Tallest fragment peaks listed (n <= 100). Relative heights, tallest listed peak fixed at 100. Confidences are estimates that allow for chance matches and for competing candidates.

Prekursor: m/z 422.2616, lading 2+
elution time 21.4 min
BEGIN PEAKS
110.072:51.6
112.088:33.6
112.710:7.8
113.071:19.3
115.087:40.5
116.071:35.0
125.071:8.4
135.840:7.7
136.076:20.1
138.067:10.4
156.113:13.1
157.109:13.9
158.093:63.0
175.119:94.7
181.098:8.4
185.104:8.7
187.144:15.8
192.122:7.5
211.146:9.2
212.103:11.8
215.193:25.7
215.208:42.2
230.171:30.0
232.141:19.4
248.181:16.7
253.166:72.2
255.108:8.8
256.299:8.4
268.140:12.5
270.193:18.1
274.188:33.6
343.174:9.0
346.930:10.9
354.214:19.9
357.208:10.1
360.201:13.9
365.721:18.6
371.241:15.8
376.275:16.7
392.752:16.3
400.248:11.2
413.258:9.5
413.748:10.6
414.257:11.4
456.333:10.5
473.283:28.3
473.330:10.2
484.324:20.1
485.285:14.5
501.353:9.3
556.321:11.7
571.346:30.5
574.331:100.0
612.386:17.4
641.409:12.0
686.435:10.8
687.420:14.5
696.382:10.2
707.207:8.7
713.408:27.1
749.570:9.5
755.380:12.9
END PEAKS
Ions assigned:
y1 +R	175.119
y2 +G	232.141
y3 +Q	360.201
y4 +L	473.283
y5 +T	574.331
y6++ +R	365.721
b2 +IR	270.193
b3 +T	371.241
b4 +L	484.324
b5 +Q	612.386
y1-H2O	157.109
y1-NH3	158.093
y3-NH3	343.174
y5-H2O	556.321
y6-NH3	713.408
y6-NH3++	357.208
b2-NH3	253.166
b3-NH3	354.214
a4	456.333
prec-H2O++	413.258
prec-NH3++	413.748
imm(R-NH3)	112.088
Match: IRTLQGR, 0.99
Chemical formula: C35H66N14O10; Monoisotopic mass: 842.5086 Da; Matched intensity: 49%; Backbone bonds with an ion: 6 of 6; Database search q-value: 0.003; Neutral mass: 842.509 Da; Order not fixed by the main ion series: none

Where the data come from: The sample was digested using trypsin.